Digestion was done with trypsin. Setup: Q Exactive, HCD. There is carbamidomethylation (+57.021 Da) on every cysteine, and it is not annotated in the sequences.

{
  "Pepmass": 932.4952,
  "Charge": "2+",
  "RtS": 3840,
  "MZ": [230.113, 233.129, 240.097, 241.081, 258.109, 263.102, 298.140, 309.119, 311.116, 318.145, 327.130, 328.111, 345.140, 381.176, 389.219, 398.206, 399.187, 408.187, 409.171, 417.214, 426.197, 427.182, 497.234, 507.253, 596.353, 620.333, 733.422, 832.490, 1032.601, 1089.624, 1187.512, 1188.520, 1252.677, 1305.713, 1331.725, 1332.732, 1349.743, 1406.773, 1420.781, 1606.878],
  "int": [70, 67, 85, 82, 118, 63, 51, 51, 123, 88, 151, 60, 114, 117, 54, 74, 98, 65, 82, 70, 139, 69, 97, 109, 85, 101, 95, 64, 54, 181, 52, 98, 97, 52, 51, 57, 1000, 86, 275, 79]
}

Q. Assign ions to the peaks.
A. 507.253 -> y5, 620.333 -> y6 +L, 733.422 -> y7 +L, 832.490 -> y8 +V, 1032.601 -> y10 +VT, 1089.624 -> y11 +G, 1252.677 -> y12 +Y, 1349.743 -> y13 +P, 1420.781 -> y14 +A, 1606.878 -> y16 +SV, 258.109 -> b2 +QE, 345.140 -> b3 +S, 1331.725 -> y13-H2O, 240.097 -> b2-H2O, 241.081 -> b2-NH3, 327.130 -> b3-H2O, 328.111 -> b3-NH3, 426.197 -> b4-H2O, 427.182 -> b4-NH3, 497.234 -> b5-H2O, 230.113 -> a2, 318.145 -> int PYG, 417.214 -> int PYGV, 1332.732 -> y13-H2O isotope

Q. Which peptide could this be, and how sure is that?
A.
1. QESVAPYGVTVLLGSTSR (near certain, 99%)

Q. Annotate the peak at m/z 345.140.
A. m/z 345.140, ion b3, the first 3 residues (QES), charge 1+.

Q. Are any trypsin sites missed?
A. No.

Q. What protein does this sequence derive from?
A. Peptidase M28 domain-containing protein (LMXM_26_1040, E9AY83), residues 250 to 267.

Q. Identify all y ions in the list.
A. y5, y6, y7, y8, y10, y11, y12, y13, y14 and y16.